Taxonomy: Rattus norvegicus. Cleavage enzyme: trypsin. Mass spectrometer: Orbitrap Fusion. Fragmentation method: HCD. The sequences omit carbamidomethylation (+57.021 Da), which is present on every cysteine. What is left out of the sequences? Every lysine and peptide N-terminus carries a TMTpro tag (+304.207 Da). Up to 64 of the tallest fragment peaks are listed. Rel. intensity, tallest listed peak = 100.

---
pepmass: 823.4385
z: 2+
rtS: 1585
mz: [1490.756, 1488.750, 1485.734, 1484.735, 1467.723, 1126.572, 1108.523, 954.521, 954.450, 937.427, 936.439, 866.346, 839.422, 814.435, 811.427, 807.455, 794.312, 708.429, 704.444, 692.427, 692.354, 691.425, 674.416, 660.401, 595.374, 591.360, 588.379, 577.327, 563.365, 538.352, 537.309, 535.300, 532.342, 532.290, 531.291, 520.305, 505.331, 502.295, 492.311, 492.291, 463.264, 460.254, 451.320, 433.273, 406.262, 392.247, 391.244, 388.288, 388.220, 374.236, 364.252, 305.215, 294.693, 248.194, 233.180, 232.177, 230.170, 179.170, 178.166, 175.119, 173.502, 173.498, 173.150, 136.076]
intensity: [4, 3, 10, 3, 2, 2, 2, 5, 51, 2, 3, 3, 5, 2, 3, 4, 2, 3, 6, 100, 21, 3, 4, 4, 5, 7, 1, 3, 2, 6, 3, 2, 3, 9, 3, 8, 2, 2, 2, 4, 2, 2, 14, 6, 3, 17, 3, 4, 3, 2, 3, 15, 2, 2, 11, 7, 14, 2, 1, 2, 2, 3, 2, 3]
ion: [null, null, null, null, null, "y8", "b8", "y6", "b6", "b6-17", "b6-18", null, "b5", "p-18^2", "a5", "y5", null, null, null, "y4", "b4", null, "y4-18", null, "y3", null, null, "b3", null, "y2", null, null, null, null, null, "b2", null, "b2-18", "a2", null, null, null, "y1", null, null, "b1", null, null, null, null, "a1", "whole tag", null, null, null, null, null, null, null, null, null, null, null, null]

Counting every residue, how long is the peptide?
It has 10 residues.

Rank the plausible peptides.
SQGDFDPGSK
Probability: 99%

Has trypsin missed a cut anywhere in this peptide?
None present.

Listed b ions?
b1, b2, b3, b4, b5, b6 and b8.

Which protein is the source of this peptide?
Angiotensin-converting enzyme (Ace, P47820), residues 1113 to 1122.

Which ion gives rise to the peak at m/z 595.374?
What appears at m/z 595.374 is y3, namely the last 3 residues (GSK), charge 1+.